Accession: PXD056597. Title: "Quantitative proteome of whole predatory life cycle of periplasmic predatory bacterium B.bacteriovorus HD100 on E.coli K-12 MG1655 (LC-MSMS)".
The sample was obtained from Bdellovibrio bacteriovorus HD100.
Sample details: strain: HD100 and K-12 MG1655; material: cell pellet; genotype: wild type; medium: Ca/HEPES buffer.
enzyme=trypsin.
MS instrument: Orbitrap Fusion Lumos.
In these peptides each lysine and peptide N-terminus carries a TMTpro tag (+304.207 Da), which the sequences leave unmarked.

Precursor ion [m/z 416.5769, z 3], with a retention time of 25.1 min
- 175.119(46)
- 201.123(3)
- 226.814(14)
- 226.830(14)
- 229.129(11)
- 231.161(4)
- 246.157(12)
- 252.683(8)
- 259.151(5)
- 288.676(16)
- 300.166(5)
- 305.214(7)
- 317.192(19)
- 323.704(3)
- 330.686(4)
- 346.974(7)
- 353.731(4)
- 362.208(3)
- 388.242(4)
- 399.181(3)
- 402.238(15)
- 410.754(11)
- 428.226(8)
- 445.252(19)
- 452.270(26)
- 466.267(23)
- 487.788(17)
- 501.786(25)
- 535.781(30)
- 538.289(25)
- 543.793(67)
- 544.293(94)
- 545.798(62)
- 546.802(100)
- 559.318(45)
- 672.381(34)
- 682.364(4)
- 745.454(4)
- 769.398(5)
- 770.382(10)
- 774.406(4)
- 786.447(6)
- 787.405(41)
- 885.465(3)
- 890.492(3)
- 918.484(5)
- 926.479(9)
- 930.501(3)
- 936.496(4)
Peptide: RDLNQAAR
Probability: 99%
Not ruled out: -
PTMs: only the fixed ones | Monoisotopic mass: 1246.7067 Da | Bonds covered: 6 of 7 | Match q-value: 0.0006
Peak annotations: 175.119 y1, 229.129 y2-NH3, 231.161 b1(2+), 246.157 y2, 288.676 b2(2+), 300.166 y3-NH3, 305.214 tag ion, 317.192 y3, 402.238 b4(2+), 428.226 y4-NH3, 445.252 y4, 466.267 b5(2+), 501.786 b6(2+), 559.318 b2-NH3, 672.381 y6, 769.398 y7-H2O, 770.382 y7-NH3, 786.447 b4-NH3, 787.405 y7